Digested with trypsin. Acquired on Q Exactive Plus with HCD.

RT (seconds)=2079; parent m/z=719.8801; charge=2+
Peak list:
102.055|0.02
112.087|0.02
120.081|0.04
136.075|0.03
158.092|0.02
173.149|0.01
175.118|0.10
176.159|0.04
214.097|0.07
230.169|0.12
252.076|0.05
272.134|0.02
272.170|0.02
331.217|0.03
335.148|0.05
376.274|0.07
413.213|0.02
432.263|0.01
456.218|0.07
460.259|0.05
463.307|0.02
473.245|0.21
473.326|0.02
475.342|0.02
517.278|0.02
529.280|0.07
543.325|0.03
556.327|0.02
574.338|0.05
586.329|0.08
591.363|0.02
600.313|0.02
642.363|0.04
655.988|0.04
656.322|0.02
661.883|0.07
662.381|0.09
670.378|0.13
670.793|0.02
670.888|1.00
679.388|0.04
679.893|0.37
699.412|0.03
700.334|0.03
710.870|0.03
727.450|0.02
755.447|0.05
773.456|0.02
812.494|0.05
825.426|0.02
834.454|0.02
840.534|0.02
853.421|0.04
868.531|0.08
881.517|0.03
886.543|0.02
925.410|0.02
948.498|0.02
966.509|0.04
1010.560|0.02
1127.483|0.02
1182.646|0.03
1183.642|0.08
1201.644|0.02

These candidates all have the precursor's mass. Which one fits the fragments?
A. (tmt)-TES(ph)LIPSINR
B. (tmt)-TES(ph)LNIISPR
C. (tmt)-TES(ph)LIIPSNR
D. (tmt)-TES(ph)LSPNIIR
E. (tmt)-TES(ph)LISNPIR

C, sequence (tmt)-TES(ph)LIIPSNR.

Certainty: 99%
Peak assignments:
precursor-H3PO4 2+	670.888
y_4	473.245
tag ion	230.169
y_1	175.118
y_5	586.329
b_6-H3PO4	868.531
y_4-NH3	456.218
b_3-H3PO4	529.280
y_7	812.494
b_5-H3PO4	755.447
b_2	460.259
b_6	966.509
b_5	853.421
b_4-H3PO4	642.363
precursor-H2O 2+	710.870
y_6	699.412
y_8-H3PO4	881.517
b_1	331.217
y_2-NH3	272.134
y_1-NH3	158.092
b_6-H2O	948.498
y_9-H3PO4	1010.560
imm. E	102.055
imm. R-NH3	112.087
a_5	825.426
a_2	432.263